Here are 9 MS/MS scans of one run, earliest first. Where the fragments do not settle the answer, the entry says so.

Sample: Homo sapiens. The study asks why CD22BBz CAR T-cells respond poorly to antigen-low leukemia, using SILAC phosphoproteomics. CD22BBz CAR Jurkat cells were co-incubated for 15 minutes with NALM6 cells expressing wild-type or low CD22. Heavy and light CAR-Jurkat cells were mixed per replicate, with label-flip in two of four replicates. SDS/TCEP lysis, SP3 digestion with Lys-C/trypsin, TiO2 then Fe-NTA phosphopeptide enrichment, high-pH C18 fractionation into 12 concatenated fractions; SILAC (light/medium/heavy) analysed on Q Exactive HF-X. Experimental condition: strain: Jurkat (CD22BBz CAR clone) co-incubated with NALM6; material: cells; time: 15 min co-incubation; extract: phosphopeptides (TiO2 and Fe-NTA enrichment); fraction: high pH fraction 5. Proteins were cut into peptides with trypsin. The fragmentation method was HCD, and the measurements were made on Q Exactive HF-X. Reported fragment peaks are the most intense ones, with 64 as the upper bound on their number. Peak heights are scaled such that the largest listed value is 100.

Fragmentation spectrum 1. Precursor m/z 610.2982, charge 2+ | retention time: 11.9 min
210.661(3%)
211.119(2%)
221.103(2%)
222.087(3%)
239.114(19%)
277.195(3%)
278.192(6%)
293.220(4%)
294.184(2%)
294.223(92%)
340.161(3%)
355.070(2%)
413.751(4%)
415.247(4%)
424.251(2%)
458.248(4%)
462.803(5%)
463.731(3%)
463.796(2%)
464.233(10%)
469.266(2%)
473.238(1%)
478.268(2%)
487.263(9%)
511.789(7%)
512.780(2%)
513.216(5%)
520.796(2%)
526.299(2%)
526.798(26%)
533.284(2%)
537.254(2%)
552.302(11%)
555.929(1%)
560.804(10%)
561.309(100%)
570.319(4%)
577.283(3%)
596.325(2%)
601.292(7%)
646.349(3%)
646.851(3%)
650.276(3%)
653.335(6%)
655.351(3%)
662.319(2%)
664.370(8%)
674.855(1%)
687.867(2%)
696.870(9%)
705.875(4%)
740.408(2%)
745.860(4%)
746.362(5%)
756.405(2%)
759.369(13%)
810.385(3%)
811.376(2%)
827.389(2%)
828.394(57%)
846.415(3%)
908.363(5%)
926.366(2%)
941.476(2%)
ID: not identified

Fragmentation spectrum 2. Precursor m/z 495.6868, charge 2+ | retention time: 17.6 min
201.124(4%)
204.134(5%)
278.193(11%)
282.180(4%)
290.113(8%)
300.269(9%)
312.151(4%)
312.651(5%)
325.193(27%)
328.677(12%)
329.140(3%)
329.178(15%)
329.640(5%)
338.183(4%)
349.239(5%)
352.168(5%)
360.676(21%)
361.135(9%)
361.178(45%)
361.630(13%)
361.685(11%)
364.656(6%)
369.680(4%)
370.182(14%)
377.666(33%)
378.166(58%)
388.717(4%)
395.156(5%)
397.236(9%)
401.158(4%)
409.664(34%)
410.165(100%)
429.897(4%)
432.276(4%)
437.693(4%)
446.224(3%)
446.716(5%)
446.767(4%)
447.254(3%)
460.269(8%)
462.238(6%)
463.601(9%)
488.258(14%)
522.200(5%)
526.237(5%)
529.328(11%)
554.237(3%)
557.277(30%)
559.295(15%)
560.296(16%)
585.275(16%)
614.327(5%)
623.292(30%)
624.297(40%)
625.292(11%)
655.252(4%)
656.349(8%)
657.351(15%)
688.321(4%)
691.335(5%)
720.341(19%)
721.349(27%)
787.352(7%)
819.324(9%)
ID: DGYS(ph)YGSR(+6)
Conf.: 99%
Precursor mass error: +0.3 ppm; Bond coverage: 4 of 7; Protein match: Serine/arginine-rich splicing factor 6 (SRSF6, Q13247); Residues the ladder does not order: D1-G2, G6-R8
Fragment annotation:
409.66,y6^2
557.28,y5-H3PO4
325.19,y3
360.68,y6-H3PO4^2
720.34,y6-H3PO4
488.26,y4
655.25,y5

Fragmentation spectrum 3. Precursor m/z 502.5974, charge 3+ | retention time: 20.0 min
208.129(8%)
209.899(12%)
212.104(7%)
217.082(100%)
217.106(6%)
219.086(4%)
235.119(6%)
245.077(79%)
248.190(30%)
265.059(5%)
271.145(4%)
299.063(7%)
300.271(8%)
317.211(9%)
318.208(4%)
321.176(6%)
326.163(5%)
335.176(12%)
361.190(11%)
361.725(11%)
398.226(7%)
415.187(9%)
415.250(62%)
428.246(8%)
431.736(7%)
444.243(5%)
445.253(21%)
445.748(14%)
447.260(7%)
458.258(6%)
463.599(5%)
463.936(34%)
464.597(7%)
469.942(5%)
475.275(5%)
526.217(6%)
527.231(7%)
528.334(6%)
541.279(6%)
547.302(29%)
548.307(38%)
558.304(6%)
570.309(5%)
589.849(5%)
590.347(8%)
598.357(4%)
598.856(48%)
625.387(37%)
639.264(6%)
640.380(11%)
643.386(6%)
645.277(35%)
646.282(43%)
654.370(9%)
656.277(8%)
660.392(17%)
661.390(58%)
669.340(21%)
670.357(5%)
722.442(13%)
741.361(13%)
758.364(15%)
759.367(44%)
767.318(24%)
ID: QT(ph)PSR(+6)QPPLPHR(+6)
Conf.: 98%
Precursor mass error: +0.1 ppm; Bond coverage: 5 of 11; Protein match: KH domain-containing, RNA-binding, signal transduction-associated protein 1 (KHDRBS1, Q07666); Residues the ladder does not order: Q1-T2, P3-Q6, P10-R12
Fragment annotation:
415.25,y3
598.86,y10^2
625.39,y5
767.32,b6-NH3
445.25,int. PLPH
722.44,y6
640.38,y11-H3PO4^2
361.73,y6^2
208.13,y3^2
590.35,y10-NH3^2
212.10,b2-H3PO4
398.23,y3-NH3
528.33,y4
558.30,b5-H3PO4
639.26,b5-NH3
469.94,prec-H3PO4^3
589.85,y10-H2O^2
475.28,int. PSR(+6)Q

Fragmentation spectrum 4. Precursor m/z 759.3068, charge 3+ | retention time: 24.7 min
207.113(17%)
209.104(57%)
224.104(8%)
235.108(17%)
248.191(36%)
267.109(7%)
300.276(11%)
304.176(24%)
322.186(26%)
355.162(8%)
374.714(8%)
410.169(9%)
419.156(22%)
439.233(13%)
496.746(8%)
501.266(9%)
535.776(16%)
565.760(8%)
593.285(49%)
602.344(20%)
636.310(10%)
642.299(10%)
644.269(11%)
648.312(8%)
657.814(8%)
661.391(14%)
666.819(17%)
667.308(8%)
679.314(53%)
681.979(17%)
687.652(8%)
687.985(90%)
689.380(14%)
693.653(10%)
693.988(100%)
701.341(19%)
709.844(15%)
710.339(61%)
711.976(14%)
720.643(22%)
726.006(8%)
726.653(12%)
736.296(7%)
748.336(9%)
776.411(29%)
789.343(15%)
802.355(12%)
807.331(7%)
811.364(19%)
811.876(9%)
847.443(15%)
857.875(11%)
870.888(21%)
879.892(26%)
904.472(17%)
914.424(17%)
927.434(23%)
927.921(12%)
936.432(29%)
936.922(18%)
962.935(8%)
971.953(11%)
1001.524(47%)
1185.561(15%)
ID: HAIHS(ph)S(ph)DTTSSDEER(+6)FER(+6)
Conf.: 15%
Not ruled out: HAIHSSDT(ph)TSS(ph)DEER(+6)FER(+6) (confidence 5%); HAIHSS(ph)DTTSS(ph)DEER(+6)FER(+6) (confidence 5%); HAIHSSDT(ph)TS(ph)SDEER(+6)FER(+6) (confidence 5%)
Fragment annotation, assuming the first:
209.10,b2
322.19,b3
304.18,b3-H2O
602.34,y4-NH3
439.23,y6^2
726.65,prec-H3PO4^3
496.75,y7^2
374.71,y5^2

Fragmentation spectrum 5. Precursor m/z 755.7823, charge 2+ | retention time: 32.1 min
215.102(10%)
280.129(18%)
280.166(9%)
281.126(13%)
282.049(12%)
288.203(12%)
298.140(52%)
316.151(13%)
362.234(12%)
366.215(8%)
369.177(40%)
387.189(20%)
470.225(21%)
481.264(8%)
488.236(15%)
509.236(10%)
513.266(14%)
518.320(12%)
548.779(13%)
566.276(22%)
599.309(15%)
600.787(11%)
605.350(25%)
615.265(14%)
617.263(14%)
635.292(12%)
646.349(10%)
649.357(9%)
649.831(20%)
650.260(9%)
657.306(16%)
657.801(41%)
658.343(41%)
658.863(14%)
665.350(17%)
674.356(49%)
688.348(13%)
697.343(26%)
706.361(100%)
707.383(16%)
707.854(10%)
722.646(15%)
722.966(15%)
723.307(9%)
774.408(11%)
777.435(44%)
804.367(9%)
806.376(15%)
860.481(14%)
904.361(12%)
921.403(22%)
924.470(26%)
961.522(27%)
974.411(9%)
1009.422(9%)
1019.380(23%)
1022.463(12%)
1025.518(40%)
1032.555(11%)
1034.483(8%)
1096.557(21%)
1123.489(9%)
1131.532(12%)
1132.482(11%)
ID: NS(ph)PLDC(cam)GSAS(ph)PNK(+4)
Conf.: 85%
Not ruled out: NS(ph)PLDC(cam)GS(ph)ASPNK(+4) (confidence 10%)
Precursor mass error: -0.6 ppm; Bond coverage: 5 of 12; Protein match: Ankyrin repeat domain-containing protein 17 (ANKRD17, O75179); Residues the ladder does not order: N1-S2, C6-S10, P11-K13
Fragment annotation, assuming the first:
1019.38,y9
921.40,y9-H3PO4
566.28,y11-H3PO4^2
806.38,y8-H3PO4
615.27,y11^2
281.13,b3-H3PO4
282.05,b2
904.36,y8
1131.53,y11-H3PO4
362.23,y3
1132.48,y10
646.35,y7-H3PO4
509.24,b5-H3PO4
1034.48,y10-H3PO4

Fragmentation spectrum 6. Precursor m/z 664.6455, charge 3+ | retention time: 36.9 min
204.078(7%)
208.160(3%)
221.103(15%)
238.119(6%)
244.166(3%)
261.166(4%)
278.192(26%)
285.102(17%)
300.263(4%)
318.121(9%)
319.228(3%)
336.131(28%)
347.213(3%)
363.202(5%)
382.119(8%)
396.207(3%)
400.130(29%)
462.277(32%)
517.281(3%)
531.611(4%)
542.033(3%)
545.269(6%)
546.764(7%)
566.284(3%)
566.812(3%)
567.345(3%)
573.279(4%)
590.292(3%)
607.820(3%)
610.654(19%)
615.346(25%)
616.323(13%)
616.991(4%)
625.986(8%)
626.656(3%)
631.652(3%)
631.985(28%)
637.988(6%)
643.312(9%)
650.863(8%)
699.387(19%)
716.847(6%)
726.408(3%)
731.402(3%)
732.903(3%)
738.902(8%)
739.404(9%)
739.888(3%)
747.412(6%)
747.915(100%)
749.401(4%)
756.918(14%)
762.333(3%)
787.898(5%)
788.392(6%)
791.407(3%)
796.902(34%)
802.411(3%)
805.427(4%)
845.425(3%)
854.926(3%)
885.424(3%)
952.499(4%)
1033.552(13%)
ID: HM(ox)DPPPAPVQDR(+6)S(ph)PSPR(+6)
Conf.: 95%
Not ruled out: HM(ox)DPPPAPVQDR(+6)SPS(ph)PR(+6) (confidence 5%)
Precursor mass error: +1.2 ppm; Bond coverage: 6 of 16; Protein match: Microtubule-associated protein 1B (MAP1B, P46821); Residues the ladder does not order: H1-M2, P4-A7, P8-D11, R12-S13, P14-S15, P16-R17
Fragment annotation, assuming the first:
747.92,y14-H3PO4^2
796.90,y14^2
462.28,y4
400.13,b3
336.13,b3-CH4SO
631.99,prec-H3PO4^3
278.19,y2
699.39,y13-H3PO4^2
285.10,b2
221.10,b2-CH4SO
643.31,prec-CH4SO^3
382.12,b3-H2O
650.86,y12-H3PO4^2
788.39,y14-NH3^2
716.85,b13-H3PO4^2
787.90,y14-H2O^2
363.20,int. PPPA
261.17,y2-NH3
805.43,y15-H3PO4^2
347.21,y3-H2O
762.33,b7
396.21,y6^2
566.81,y10-H3PO4^2
791.41,y6
845.43,y15-H2O^2

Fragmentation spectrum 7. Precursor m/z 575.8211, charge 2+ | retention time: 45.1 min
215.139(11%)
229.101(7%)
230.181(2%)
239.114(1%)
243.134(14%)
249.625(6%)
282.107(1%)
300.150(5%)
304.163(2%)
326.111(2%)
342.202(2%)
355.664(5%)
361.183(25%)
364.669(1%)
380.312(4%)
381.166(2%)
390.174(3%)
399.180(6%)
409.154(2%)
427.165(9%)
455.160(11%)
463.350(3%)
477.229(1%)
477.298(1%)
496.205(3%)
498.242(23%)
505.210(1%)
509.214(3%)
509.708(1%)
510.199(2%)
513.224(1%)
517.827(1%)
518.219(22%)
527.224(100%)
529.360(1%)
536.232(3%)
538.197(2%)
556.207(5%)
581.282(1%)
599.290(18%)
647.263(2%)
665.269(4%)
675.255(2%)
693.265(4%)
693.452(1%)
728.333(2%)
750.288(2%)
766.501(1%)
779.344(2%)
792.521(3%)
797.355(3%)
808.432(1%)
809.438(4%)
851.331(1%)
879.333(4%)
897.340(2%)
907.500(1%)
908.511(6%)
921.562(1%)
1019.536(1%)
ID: no peptide assigned

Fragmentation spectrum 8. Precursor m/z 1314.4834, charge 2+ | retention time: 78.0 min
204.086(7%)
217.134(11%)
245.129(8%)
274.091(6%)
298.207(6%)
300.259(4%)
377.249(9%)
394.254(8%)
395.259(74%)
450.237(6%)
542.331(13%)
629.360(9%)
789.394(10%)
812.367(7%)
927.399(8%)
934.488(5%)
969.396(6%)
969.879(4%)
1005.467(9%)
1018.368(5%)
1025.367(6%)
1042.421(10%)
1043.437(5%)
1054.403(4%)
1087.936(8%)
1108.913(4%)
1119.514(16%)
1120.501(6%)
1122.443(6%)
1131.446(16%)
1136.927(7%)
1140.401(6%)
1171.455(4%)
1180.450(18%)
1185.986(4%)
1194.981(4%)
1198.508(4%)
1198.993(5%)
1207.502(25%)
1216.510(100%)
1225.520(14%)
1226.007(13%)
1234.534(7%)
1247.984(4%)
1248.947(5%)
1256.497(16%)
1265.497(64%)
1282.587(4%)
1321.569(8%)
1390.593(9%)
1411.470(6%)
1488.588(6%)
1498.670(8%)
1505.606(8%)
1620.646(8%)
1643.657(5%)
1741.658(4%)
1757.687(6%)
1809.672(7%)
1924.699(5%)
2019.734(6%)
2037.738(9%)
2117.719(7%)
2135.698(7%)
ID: AVSGYQS(ph)HDDS(ph)SDNSEC(cam)SFPFK(+4)
Conf.: 85%
Not ruled out: AVS(ph)GYQSHDDS(ph)SDNSEC(cam)SFPFK(+4) (confidence 5%); AVSGYQS(ph)HDDSS(ph)DNSEC(cam)SFPFK(+4) (confidence 5%)
Precursor mass error: +0.9 ppm; Bond coverage: 11 of 21; Protein match: Zinc finger MYM-type protein 2 (ZMYM2, Q9UBW7); Residues the ladder does not order: A1-D9, S15-E16, F21-K22
Fragment annotation, assuming the first:
1216.51,y10-H2O
395.26,y3
1265.50,prec-H3PO4^2
1180.45,y20-H3PO4^2
1119.51,y9
542.33,y4
217.13,int. FP-CO
789.39,y6
1042.42,b10-H3PO4
1005.47,y8
377.25,y3-H2O
1390.59,y12-H3PO4
629.36,y5
1505.61,y13-H3PO4
1321.57,y11
1620.65,y14-H3PO4
245.13,int. FP
927.40,b9-H3PO4
1234.53,y10
1136.93,y19-H3PO4^2
812.37,b8-H3PO4
1411.47,b13-H3PO4
1140.40,b10
1757.69,y15-H3PO4
1025.37,b9
298.21,y2
1924.70,y16-H3PO4

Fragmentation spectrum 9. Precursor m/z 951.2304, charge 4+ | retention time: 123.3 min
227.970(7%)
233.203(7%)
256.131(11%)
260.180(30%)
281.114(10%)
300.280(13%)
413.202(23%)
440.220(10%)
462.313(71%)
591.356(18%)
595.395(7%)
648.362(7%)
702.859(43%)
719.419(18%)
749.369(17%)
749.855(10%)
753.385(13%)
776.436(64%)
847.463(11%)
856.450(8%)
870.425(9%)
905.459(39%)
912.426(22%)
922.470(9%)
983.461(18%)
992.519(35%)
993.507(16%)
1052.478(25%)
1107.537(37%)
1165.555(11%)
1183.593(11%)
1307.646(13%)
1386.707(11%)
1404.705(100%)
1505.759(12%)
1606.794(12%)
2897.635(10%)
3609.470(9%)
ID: R(+6)PS(ph)SVGELASLGQELQAITTATTPSLDSEGQEPALR(+6)
Conf.: 45%
Not ruled out: R(+6)PSS(ph)VGELASLGQELQAITTATTPSLDSEGQEPALR(+6) (confidence 45%)
Protein match: WD repeat-containing protein 62 (WDR62, O43379)
Fragment annotation, assuming the first:
1404.71,y13
462.31,y4
776.44,y7
702.86,y13^2
905.46,b17^2
1107.54,y10
992.52,y9
260.18,b2
1052.48,b10-H2O
413.20,int. PSLD
912.43,b8
983.46,b9
591.36,y5
719.42,y6
749.37,b14^2
1307.65,y12
753.39,y14^2
1505.76,y14
1606.79,y15
1165.56,b11-H2O
1386.71,y13-H2O
1183.59,b11
856.45,b17-H3PO4^2